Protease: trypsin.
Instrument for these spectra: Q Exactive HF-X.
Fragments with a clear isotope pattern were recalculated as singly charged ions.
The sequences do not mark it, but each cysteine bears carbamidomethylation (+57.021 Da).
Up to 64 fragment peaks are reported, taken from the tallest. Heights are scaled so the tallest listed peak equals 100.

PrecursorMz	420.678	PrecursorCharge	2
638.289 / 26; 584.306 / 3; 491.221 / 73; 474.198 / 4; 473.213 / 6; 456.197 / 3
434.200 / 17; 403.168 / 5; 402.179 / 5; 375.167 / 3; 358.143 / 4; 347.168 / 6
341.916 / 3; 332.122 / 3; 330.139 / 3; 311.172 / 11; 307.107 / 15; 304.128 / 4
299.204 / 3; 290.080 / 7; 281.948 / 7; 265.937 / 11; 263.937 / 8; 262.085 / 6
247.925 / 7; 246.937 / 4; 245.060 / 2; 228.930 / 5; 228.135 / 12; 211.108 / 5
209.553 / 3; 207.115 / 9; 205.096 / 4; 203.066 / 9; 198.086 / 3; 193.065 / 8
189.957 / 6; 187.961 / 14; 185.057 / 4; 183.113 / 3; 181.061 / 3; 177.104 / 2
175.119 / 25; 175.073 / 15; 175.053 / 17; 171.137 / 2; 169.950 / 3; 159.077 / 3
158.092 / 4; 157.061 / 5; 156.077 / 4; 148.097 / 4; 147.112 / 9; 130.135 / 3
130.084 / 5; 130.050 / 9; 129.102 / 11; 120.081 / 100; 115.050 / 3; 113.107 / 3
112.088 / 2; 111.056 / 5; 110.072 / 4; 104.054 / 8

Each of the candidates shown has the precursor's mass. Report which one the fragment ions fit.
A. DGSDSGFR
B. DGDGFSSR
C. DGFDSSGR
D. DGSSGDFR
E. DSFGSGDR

Option: E; peptide: DSFGSGDR. Matched b and y ion counts: 1 for A, 1 for B, 1 for C, 1 for D and 6 for E.

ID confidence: confident
Annotation:
112.09  Imm-R-NH3
120.08  Imm-F
158.09  y1-NH3+
175.07  a2+
175.12  y1+
185.06  b2-H2O+
203.07  b2+
205.10  int. FG
330.14  y3-NH3+
332.12  b3-H2O+
347.17  y3+
434.20  y4+
473.21  y5-H2O+
474.20  y5-NH3+
491.22  y5+
638.29  y6+